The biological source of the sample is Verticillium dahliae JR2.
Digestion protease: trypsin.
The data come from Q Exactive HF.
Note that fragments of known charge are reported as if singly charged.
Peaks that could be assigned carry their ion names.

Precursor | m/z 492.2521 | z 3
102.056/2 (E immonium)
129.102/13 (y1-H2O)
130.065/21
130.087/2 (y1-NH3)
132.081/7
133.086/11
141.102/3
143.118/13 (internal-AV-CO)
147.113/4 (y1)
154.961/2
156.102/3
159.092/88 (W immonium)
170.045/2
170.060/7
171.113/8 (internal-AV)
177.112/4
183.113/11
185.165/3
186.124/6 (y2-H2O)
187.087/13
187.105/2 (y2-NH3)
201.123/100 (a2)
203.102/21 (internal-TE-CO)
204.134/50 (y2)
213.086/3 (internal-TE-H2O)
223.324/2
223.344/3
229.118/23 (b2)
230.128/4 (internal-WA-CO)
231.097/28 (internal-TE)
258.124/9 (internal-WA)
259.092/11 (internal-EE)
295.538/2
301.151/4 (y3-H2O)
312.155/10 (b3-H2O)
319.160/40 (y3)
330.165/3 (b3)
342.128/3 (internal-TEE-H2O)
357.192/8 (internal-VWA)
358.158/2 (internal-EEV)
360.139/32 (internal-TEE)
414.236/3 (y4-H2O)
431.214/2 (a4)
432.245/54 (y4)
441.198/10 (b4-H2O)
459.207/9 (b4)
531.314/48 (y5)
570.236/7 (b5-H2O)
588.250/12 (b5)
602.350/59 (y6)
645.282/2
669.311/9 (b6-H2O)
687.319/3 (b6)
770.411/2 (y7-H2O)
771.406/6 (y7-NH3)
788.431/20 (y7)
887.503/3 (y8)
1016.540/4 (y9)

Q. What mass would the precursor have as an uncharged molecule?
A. A neutral mass of 1473.734 Da follows from (m/z − 1.00728) × 3.

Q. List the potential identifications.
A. DLTEEVWAVLDGK
Confidence in the match: 0.99

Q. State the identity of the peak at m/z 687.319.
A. The peak at m/z 687.319 is b6: the first 6 residues (DLTEEV), charge 1+.

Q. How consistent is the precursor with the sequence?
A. From the calculated m/z, 492.2523, an error of -0.4 ppm follows.